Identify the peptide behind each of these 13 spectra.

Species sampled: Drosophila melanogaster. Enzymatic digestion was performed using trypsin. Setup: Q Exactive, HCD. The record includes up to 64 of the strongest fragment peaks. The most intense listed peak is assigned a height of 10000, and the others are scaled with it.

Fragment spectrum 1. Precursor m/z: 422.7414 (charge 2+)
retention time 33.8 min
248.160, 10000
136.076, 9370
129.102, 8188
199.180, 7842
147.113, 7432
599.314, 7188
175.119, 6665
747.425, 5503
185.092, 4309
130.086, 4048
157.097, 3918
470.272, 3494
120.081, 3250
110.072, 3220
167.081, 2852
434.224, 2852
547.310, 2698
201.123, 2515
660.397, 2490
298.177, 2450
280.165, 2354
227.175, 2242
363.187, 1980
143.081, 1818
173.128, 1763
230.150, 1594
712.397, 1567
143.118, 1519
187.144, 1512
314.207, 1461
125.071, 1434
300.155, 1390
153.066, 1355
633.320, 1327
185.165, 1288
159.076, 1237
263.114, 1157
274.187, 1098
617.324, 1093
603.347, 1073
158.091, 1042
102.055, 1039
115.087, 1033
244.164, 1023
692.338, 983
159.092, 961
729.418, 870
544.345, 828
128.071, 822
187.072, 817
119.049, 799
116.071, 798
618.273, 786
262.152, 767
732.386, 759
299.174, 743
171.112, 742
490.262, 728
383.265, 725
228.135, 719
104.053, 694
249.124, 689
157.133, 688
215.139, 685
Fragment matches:
m/z 147.113: y1
m/z 248.160: y2
m/z 363.187: y3
m/z 434.224: y4
m/z 547.310: y5
m/z 660.397: y6
m/z 747.425: y7
m/z 185.092: b2
m/z 298.177: b3
m/z 129.102: y1-18
m/z 130.086: y1-17
m/z 230.150: y2-18
m/z 729.418: y7-18
m/z 167.081: b2-18
m/z 280.165: b3-18
m/z 157.097: a2
m/z 300.155: internal-LAD
m/z 314.207: internal-SLL
ID: PSLLADTK (0.90)

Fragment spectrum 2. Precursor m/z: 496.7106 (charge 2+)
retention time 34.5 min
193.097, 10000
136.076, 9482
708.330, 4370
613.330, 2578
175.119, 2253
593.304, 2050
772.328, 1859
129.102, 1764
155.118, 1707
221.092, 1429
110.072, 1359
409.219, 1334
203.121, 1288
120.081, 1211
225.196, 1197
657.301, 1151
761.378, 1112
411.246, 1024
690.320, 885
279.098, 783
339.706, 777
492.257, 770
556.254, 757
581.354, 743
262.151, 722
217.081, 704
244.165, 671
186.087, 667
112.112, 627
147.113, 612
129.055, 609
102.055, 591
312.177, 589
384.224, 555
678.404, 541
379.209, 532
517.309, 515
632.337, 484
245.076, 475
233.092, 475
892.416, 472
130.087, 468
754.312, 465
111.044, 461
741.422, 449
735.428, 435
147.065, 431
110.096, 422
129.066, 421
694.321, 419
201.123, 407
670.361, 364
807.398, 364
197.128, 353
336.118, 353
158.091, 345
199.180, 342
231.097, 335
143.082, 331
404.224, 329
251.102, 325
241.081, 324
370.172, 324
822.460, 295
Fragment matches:
m/z 175.119: y1
m/z 262.151: y2
m/z 409.219: y3
m/z 556.254: y4
m/z 657.301: y5
m/z 772.328: y6
m/z 221.092: b2
m/z 336.118: b3
m/z 158.091: y1-17
m/z 492.257: y4-64
m/z 593.304: y5-64
m/z 708.330: y6-64
m/z 754.312: y6-18
m/z 193.097: a2
m/z 217.081: internal-DT
m/z 251.102: internal-YD-28
m/z 279.098: internal-YD
m/z 120.081: F immonium
m/z 136.076: Y immonium
ID: GYDTM(+15.99)FSR (0.99)

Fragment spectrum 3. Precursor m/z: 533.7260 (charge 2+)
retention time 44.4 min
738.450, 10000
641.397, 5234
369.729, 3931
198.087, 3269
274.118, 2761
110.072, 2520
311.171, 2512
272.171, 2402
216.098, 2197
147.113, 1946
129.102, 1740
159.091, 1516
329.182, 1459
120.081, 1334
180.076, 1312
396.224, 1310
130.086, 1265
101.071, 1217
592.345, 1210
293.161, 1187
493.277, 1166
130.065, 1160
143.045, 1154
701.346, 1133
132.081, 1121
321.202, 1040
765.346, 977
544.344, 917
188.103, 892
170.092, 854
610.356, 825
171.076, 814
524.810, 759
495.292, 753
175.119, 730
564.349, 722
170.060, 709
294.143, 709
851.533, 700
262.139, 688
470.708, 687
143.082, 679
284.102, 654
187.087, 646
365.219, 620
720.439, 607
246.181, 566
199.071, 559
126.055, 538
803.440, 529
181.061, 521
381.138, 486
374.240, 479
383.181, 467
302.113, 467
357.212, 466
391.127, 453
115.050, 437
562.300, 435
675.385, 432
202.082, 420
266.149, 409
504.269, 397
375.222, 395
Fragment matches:
m/z 147.113: y1
m/z 262.139: y2
m/z 375.222: y3
m/z 504.269: y4
m/z 765.346: y6
m/z 383.181: y6^2
m/z 302.113: b2
m/z 129.102: y1-18
m/z 130.086: y1-17
m/z 357.212: y3-18
m/z 701.346: y6-64
m/z 284.102: b2-18
m/z 274.118: a2
m/z 159.091: W immonium
ID: DWNM(+15.99)ELDK (0.90)

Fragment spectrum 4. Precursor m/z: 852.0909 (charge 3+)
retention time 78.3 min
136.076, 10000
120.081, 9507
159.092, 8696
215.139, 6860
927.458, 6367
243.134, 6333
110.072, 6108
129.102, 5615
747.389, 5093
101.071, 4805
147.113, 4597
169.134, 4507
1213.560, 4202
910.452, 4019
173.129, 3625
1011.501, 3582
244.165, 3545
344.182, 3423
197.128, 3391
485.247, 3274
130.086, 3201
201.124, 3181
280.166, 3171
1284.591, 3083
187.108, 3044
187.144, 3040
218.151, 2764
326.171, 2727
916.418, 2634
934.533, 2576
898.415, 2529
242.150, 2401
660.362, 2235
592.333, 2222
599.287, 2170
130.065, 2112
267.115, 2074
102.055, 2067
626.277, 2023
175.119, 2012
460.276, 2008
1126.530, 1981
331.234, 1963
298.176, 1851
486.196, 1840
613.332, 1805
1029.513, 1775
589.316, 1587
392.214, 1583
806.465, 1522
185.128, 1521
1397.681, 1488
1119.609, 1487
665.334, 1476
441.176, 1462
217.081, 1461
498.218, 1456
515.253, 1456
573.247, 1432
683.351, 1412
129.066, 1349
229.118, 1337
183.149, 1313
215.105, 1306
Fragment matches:
m/z 147.113: y1
m/z 218.151: y2
m/z 331.234: y3
m/z 460.276: y4
m/z 589.316: y5
m/z 660.362: y6
m/z 747.389: y7
m/z 910.452: y8
m/z 1011.501: y9
m/z 1126.530: y10
m/z 1213.560: y11
m/z 1284.591: y12
m/z 1397.681: y13
m/z 927.458: y17^2
m/z 243.134: b2
m/z 344.182: b3
m/z 916.418: b8
m/z 1029.513: b9
m/z 129.102: y1-18
m/z 130.086: y1-17
m/z 201.124: y2-17
m/z 326.171: b3-18
m/z 898.415: b8-18
m/z 215.139: a2
m/z 185.128: internal-LA
m/z 217.081: internal-DT
m/z 242.150: internal-LQ
m/z 101.071: Q immonium
m/z 102.055: E immonium
m/z 136.076: Y immonium
ID: LETLEDTNLQLASDTYSAEELAK (0.90)

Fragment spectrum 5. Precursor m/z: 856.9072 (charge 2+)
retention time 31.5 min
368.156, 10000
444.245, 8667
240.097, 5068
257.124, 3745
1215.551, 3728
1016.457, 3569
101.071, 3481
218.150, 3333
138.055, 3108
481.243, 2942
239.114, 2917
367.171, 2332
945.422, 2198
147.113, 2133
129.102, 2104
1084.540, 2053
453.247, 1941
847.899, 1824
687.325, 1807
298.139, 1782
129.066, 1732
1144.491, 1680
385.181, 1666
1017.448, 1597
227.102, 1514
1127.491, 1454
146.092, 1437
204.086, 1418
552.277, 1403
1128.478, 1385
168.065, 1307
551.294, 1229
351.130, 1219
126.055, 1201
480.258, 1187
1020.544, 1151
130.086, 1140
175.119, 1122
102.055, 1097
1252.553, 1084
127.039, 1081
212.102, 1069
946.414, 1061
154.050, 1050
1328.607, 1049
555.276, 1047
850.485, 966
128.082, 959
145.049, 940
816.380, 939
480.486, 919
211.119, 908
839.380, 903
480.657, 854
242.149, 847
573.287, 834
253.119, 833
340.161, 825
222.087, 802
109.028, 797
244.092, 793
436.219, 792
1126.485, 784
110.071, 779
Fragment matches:
m/z 147.113: y1
m/z 218.150: y2
m/z 444.245: y4
m/z 573.287: y5
m/z 687.325: y6
m/z 816.380: y7
m/z 945.422: y8
m/z 1016.457: y9
m/z 1144.491: y10
m/z 1215.551: y11
m/z 1328.607: y12
m/z 257.124: b2
m/z 385.181: b3
m/z 129.102: y1-18
m/z 130.086: y1-17
m/z 555.276: y5-18
m/z 1126.485: y10-18
m/z 1127.491: y10-17
m/z 239.114: b2-18
m/z 240.097: b2-17
m/z 367.171: b3-18
m/z 368.156: b3-17
m/z 480.258: b4-18
m/z 481.243: b4-17
m/z 551.294: b5-18
m/z 552.277: b5-17
m/z 1252.553: b11-17
m/z 101.071: a1
m/z 847.899: precursor-18^2
m/z 227.102: internal-EP
m/z 242.149: internal-QL
m/z 244.092: internal-EN
m/z 298.139: internal-PEA
m/z 102.055: E immonium
ID: QQQLAQAEENEPEAK (0.99)

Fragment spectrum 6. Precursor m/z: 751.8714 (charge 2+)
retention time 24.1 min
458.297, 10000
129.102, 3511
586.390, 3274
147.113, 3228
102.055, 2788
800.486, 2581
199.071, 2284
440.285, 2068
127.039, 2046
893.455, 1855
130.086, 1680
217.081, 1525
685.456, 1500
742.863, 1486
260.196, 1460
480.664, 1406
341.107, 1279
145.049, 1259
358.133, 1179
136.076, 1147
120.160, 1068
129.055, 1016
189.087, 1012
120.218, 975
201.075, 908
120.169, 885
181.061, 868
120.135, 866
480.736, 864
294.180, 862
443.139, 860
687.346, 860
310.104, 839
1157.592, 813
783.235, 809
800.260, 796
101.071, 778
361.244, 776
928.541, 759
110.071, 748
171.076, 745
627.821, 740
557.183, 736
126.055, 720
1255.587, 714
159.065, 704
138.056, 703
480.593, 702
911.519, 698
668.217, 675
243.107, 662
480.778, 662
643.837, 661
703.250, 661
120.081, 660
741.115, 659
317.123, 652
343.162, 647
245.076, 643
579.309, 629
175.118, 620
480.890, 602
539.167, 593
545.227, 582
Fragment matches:
m/z 147.113: y1
m/z 260.196: y2
m/z 361.244: y3
m/z 458.297: y4
m/z 586.390: y5
m/z 685.456: y6
m/z 800.486: y7
m/z 928.541: y8
m/z 579.309: y10^2
m/z 643.837: y11^2
m/z 687.346: y12^2
m/z 217.081: b2
m/z 703.250: b6
m/z 129.102: y1-18
m/z 130.086: y1-17
m/z 440.285: y4-18
m/z 911.519: y8-17
m/z 199.071: b2-18
m/z 443.139: b4-18
m/z 557.183: b5-18
m/z 800.260: b7-18
m/z 102.055: a1
m/z 189.087: a2
m/z 742.863: precursor-18^2
m/z 243.107: internal-NQ
m/z 245.076: internal-ED
m/z 343.162: internal-QDV
m/z 358.133: internal-DNQ
m/z 101.071: Q immonium
ID: ESEDNQDVKPTIK (0.99)

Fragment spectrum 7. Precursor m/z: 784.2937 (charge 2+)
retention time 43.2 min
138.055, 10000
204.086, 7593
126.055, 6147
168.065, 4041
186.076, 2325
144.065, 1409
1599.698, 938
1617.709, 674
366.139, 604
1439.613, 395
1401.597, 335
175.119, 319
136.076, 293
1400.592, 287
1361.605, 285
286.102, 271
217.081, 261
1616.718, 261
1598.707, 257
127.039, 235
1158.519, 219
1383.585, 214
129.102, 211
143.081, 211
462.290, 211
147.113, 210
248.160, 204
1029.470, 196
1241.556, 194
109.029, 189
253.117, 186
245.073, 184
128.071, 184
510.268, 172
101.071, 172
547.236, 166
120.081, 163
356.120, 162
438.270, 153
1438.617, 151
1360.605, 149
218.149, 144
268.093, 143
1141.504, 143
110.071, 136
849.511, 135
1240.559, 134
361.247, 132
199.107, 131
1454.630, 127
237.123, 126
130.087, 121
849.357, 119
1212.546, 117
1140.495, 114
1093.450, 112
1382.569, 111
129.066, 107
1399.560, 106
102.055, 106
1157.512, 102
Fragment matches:
m/z 147.113: y1
m/z 218.149: y2
m/z 849.357: y7
m/z 1093.450: y9
m/z 547.236: y9^2
m/z 245.073: b2
m/z 129.102: y1-18
m/z 130.087: y1-17
m/z 217.081: a2
m/z 102.055: E immonium
ID: DEDDPM(+15.99)TNWDDAK (0.90)

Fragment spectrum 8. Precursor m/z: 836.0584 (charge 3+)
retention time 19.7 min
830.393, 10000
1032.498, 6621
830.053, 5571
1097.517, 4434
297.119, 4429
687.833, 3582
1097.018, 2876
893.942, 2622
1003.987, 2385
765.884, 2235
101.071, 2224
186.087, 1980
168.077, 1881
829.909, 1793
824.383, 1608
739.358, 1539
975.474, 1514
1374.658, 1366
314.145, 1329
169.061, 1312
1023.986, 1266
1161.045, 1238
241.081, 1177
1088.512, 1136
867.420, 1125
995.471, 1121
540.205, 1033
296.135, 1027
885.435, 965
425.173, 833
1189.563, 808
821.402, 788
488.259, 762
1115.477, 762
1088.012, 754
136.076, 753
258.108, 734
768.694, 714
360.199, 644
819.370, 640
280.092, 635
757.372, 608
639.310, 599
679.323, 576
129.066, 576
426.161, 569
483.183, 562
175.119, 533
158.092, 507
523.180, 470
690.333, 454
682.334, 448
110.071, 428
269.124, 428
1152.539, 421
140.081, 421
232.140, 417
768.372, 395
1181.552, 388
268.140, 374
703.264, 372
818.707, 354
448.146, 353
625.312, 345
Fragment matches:
m/z 175.119: y1
m/z 232.140: y2
m/z 360.199: y3
m/z 488.259: y4
m/z 625.312: y5
m/z 682.334: y6
m/z 739.358: y7
m/z 867.420: y8
m/z 995.471: y9
m/z 639.310: y12^2
m/z 1374.658: y13
m/z 687.833: y13^2
m/z 765.884: y14^2
m/z 829.909: y15^2
m/z 893.942: y16^2
m/z 975.474: y17^2
m/z 1003.987: y18^2
m/z 1032.498: y19^2
m/z 1097.018: y20^2
m/z 1161.045: y21^2
m/z 1189.563: y22^2
m/z 186.087: b2
m/z 314.145: b3
m/z 679.323: y13-17^2
m/z 757.372: y14-17^2
m/z 821.402: y15-17^2
m/z 885.435: y16-17^2
m/z 1023.986: y19-17^2
m/z 1088.012: y20-18^2
m/z 1088.512: y20-17^2
m/z 1152.539: y21-17^2
m/z 168.077: b2-18
m/z 169.061: b2-17
m/z 296.135: b3-18
m/z 297.119: b3-17
m/z 425.173: b4-18
m/z 426.161: b4-17
m/z 483.183: b5-17
m/z 540.205: b6-17
m/z 703.264: b7-17
m/z 1115.477: b10-17
m/z 101.071: a1
m/z 158.092: a2
m/z 830.053: precursor-18^3
m/z 830.393: precursor-17^3
m/z 258.108: internal-QE
m/z 110.071: H immonium
m/z 136.076: Y immonium
m/z 1097.517: y20^2 13C
ID: QGQEGGYQQRPPGQQQGGHQQGR (0.99)

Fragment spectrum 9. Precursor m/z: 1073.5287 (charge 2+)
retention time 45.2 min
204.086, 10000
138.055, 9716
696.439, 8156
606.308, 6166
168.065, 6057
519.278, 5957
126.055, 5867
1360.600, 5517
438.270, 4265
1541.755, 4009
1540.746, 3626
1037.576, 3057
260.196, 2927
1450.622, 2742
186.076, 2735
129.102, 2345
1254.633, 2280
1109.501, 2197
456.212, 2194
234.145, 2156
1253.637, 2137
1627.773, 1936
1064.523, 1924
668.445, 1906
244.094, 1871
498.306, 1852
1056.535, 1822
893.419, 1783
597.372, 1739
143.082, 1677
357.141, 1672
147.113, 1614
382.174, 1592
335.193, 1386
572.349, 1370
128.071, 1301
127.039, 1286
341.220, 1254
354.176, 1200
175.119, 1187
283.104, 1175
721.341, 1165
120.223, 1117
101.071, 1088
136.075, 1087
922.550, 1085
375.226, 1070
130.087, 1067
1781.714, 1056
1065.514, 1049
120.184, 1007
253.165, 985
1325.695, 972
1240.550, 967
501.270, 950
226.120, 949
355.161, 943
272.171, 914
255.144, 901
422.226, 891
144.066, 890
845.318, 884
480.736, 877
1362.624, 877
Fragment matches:
m/z 147.113: y1
m/z 234.145: y2
m/z 335.193: y3
m/z 422.226: y4
m/z 519.278: y5
m/z 606.308: y6
m/z 721.341: y7
m/z 893.419: y9
m/z 1109.501: y11
m/z 1450.622: y14
m/z 498.306: b4
m/z 597.372: b5
m/z 696.439: b6
m/z 922.550: b8
m/z 1037.576: b9
m/z 1253.637: b11
m/z 1540.746: b14
m/z 1627.773: b15
m/z 129.102: y1-18
m/z 130.087: y1-17
m/z 501.270: y5-18
m/z 253.165: b2-17
m/z 668.445: a6
m/z 1064.523: precursor-18^2
m/z 1254.633: b11 13C
m/z 1541.755: b14 13C
ID: IRVEVVPEDTDATDSPSTSK (0.99)

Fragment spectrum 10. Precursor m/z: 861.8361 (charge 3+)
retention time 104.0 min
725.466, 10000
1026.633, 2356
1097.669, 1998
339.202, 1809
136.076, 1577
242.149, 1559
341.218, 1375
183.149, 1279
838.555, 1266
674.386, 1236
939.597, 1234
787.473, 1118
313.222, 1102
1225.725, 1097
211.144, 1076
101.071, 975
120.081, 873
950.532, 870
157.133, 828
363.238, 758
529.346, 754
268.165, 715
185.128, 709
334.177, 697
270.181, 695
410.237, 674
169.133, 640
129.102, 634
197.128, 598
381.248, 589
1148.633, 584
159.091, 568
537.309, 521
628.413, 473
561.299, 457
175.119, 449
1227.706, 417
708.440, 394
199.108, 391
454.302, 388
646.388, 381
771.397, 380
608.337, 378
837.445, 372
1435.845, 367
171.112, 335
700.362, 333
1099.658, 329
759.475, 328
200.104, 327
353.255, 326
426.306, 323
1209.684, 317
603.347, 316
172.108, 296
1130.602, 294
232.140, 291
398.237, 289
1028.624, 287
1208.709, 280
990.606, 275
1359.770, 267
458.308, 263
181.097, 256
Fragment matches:
m/z 175.119: y1
m/z 232.140: y2
m/z 458.308: y4
m/z 529.346: y5
m/z 628.413: y6
m/z 725.466: y7
m/z 363.238: y7^2
m/z 838.555: y8
m/z 939.597: y9
m/z 1026.633: y10
m/z 1097.669: y11
m/z 1225.725: y12
m/z 185.128: b2
m/z 242.149: b3
m/z 341.218: b4
m/z 454.302: b5
m/z 674.386: b7
m/z 787.473: b8
m/z 950.532: b9
m/z 1148.633: b11
m/z 708.440: y7-17
m/z 1208.709: y12-17
m/z 157.133: a2
m/z 313.222: a4
m/z 426.306: a5
m/z 646.388: a7
m/z 759.475: a8
m/z 169.133: internal-PV-28
m/z 171.112: internal-IG
m/z 172.108: internal-QA-28
m/z 181.097: internal-PT-18
m/z 183.149: internal-PI-28
m/z 197.128: internal-PV
m/z 199.108: internal-PT
m/z 200.104: internal-QA
m/z 211.144: internal-PI
m/z 268.165: internal-PVA
m/z 270.181: internal-IGV
m/z 334.177: internal-LGY
m/z 339.202: internal-PIQ
m/z 381.248: internal-IPVA
m/z 410.237: internal-PIQA
m/z 608.337: internal-PTPIQA
m/z 101.071: Q immonium
m/z 136.076: Y immonium
ID: AIGVLGYIYPTPIQASTIPVALLGR (0.99)

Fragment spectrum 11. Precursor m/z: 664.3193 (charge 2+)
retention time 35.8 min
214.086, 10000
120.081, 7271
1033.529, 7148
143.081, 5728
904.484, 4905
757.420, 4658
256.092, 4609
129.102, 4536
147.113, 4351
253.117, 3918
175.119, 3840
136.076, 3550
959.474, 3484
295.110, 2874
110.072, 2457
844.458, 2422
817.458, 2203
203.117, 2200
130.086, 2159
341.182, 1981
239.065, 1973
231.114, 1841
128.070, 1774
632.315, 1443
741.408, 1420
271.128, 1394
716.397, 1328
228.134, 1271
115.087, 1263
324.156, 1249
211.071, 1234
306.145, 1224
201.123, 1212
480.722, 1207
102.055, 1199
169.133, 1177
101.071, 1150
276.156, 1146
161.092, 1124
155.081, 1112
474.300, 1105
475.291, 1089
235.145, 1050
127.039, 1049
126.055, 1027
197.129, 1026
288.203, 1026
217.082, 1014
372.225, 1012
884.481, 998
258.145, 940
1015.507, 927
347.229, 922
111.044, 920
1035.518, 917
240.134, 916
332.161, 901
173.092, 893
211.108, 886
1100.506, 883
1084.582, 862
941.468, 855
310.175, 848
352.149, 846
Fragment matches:
m/z 175.119: y1
m/z 288.203: y2
m/z 474.300: y4
m/z 716.397: y6
m/z 817.458: y7
m/z 904.484: y8
m/z 1033.529: y9
m/z 295.110: b2
m/z 1015.507: y9-18
m/z 231.114: b2-64
m/z 101.071: Q immonium
m/z 102.055: E immonium
m/z 120.081: F immonium
ID: FM(+15.99)ESTNQSVIR (0.99)

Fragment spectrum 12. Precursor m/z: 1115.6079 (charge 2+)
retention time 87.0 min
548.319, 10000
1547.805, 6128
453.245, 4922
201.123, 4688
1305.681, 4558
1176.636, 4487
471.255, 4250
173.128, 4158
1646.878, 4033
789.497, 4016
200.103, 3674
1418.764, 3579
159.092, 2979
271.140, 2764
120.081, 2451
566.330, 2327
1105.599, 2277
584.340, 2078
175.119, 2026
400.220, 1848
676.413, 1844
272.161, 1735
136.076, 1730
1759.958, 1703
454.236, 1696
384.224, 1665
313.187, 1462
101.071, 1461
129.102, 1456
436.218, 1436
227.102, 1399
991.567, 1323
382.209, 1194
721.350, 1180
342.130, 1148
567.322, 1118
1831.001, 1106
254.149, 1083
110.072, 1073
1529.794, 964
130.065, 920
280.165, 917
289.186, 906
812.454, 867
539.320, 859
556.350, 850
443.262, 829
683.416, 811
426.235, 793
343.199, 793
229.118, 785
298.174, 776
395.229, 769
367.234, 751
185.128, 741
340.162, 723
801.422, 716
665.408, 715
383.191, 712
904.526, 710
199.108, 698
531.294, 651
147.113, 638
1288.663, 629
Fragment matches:
m/z 175.119: y1
m/z 548.319: y4
m/z 676.413: y5
m/z 789.497: y6
m/z 904.526: y7
m/z 1105.599: y9
m/z 1176.636: y10
m/z 1305.681: y11
m/z 1418.764: y12
m/z 1547.805: y13
m/z 1646.878: y14
m/z 1759.958: y15
m/z 1831.001: y16
m/z 201.123: b2
m/z 272.161: b3
m/z 400.220: b4
m/z 471.255: b5
m/z 584.340: b6
m/z 812.454: b8
m/z 531.294: y4-17
m/z 1288.663: y11-17
m/z 1529.794: y13-18
m/z 254.149: b3-18
m/z 382.209: b4-18
m/z 383.191: b4-17
m/z 453.245: b5-18
m/z 566.330: b6-18
m/z 173.128: a2
m/z 443.262: a5
m/z 185.128: internal-IA
m/z 200.103: internal-AQ
m/z 229.118: internal-VE
m/z 271.140: internal-AQA
m/z 313.187: internal-IAQ
m/z 384.224: internal-IAQA
m/z 101.071: Q immonium
m/z 136.076: Y immonium
ID: SIAQALVELEANSDLKPYLR (0.99)

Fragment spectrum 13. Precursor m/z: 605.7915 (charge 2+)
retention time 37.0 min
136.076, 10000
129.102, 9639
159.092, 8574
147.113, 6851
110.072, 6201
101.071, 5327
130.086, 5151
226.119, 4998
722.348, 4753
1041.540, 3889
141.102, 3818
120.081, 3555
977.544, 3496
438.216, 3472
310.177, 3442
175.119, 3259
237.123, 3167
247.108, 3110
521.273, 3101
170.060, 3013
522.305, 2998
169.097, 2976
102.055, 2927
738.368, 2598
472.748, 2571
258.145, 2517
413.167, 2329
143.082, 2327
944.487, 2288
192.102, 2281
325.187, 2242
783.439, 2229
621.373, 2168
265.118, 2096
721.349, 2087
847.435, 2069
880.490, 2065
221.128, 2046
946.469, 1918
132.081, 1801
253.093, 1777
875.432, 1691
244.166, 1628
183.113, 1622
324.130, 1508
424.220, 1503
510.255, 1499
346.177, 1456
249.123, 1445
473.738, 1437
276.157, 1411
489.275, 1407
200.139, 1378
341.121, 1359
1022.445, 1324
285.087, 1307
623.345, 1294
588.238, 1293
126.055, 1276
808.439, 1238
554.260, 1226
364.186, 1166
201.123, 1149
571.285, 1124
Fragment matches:
m/z 147.113: y1
m/z 276.157: y2
m/z 510.255: y4
m/z 623.345: y5
m/z 738.368: y6
m/z 875.432: y7
m/z 438.216: y7^2
m/z 946.469: y8
m/z 473.738: y8^2
m/z 265.118: b2
m/z 588.238: b5
m/z 129.102: y1-18
m/z 130.086: y1-17
m/z 258.145: y2-18
m/z 721.349: y6-17
m/z 247.108: b2-18
m/z 237.123: a2
m/z 324.130: internal-AHD
m/z 102.055: E immonium
m/z 110.072: H immonium
m/z 120.081: F immonium
m/z 136.076: Y immonium
ID: YTAHDISFEK (0.99)